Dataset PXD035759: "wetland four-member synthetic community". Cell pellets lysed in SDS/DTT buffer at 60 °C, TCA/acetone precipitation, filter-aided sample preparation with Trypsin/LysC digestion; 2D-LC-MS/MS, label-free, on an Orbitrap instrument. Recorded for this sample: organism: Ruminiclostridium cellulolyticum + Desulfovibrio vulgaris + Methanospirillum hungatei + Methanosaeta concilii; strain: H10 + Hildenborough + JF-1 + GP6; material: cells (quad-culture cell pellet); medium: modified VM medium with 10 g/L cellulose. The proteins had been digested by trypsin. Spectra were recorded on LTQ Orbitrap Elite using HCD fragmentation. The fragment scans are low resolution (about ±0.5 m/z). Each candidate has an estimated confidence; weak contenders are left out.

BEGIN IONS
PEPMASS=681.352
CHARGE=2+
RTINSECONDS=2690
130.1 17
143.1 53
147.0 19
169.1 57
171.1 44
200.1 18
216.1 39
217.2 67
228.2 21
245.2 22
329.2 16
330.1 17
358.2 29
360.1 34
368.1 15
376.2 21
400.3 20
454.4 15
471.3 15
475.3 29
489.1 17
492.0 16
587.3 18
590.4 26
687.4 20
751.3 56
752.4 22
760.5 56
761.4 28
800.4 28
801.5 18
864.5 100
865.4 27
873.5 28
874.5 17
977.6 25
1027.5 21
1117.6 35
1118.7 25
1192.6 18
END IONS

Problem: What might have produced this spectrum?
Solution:
- LMDELGLDALGSK [99%]

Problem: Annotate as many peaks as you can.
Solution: 130.1 (y1-NH3), 147.0 (y1), 216.1 (y2-H2O), 217.2 (a2), 245.2 (b2), 360.1 (b3), 471.3 (b4-H2O), 475.3 (y5), 489.1 (b4), 590.4 (y6), 760.5 (y8), 761.4 (y8 isotope), 873.5 (y9), 874.5 (y9 isotope), 1117.6 (y11), 1118.7 (y11 isotope)

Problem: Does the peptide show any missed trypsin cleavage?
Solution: None were missed.

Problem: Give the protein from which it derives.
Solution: Heat shock protein Hsp20 (MCON_1156, F4BZR0, Methanothrix soehngenii), residues 25 to 37.

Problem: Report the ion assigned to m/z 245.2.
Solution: Ion: b2. m/z: 245.2. Corresponds to the first 2 residues (LM), charge 1+.